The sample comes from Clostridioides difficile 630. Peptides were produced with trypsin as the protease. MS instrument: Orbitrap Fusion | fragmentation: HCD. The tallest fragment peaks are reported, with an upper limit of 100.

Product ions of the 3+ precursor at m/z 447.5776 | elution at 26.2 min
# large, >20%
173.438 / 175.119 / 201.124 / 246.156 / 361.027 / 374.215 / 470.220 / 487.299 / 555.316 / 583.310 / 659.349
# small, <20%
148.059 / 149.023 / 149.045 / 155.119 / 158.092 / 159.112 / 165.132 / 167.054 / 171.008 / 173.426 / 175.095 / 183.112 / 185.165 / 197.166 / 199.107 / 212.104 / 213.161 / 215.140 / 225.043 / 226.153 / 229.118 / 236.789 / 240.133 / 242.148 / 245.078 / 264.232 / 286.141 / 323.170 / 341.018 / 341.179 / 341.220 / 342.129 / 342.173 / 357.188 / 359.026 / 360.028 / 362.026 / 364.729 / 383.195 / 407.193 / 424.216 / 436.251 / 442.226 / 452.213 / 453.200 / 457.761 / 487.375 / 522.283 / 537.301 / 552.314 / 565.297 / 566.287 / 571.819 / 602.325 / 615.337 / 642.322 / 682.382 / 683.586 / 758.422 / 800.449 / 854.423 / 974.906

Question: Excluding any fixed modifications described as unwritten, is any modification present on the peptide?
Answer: Yes. Modification entry: an acetaldehyde adduct on the N-terminus.

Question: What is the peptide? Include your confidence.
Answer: [Delta:H(2)C(2)]-KADELVGDLQAR
Match probability: 90%
Next best: none

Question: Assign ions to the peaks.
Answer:
155.119  b1
158.092  y1-NH3
175.119  y1
185.165  LV-CO internal
201.124  DL-CO internal
213.161  LV internal
226.153  b2
229.118  DL internal
242.148  LQ internal
245.078  DE internal
246.156  y2
286.141  GDL internal
323.170  b3-H2O
341.179  b3
357.188  y3-NH3
374.215  y3
436.251  y8 2+
442.226  a4
452.213  b4-H2O
453.200  b4-NH3
470.220  b4
487.299  y4
555.316  a5
565.297  b5-H2O
566.287  b5-NH3
583.310  b5
602.325  y5
642.322  y6-NH3
659.349  y6
682.382  b6
758.422  y7
854.423  b8

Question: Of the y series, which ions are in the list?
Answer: y1, y2, y3, y4, y5, y6, y7 and y8.